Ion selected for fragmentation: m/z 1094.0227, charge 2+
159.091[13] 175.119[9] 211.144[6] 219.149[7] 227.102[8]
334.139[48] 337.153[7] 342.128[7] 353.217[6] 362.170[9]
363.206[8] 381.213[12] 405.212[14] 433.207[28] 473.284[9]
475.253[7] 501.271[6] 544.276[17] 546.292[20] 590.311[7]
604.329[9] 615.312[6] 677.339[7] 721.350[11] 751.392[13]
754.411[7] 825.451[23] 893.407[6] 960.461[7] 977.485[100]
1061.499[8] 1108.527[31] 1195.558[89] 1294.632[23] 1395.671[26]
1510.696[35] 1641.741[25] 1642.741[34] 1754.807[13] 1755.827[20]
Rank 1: ADFVLMDTVSMPEFMANLR, 99%
PTMs: none
Calculated monoisotopic mass: 2186.0210 Da
Backbone bonds with an ion: 13 of 18
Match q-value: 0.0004
Protein: Unconventional myosin-Id (Myo1d, Q63357)
Location: 12-30
Peak annotations:
159.091[13](unassigned) 175.119[9](y1) 211.144[6](unassigned) 219.149[7](unassigned) 227.102[8](internal-PE)
334.139[48](b3) 337.153[7](unassigned) 342.128[7](unassigned) 353.217[6](unassigned) 362.170[9](internal-DFV)
363.206[8](unassigned) 381.213[12](unassigned) 405.212[14](a4) 433.207[28](b4) 473.284[9](y4)
475.253[7](internal-DFVL) 501.271[6](unassigned) 544.276[17](unassigned) 546.292[20](b5) 590.311[7](unassigned)
604.329[9](y5) 615.312[6](unassigned) 677.339[7](b6) 721.350[11](unassigned) 751.392[13](y6)
754.411[7](unassigned) 825.451[23](unassigned) 893.407[6](b8) 960.461[7](y8-NH3) 977.485[100](y8)
1061.499[8](b10-H2O) 1108.527[31](y9) 1195.558[89](y10) 1294.632[23](y11) 1395.671[26](y12)
1510.696[35](y13) 1641.741[25](y14) 1642.741[34](y14 isotope) 1754.807[13](unassigned) 1755.827[20](unassigned)

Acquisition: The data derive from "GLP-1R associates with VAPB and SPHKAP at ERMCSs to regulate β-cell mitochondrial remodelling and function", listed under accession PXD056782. Organism of origin: Rattus norvegicus. The sample: material: beta cell line (insulinoma cells); extract: anti-FLAG co-immunoprecipitate, on-bead tryptic digest. The protein sample was treated with trypsin for digestion. Spectra were recorded on Q Exactive using HCD fragmentation.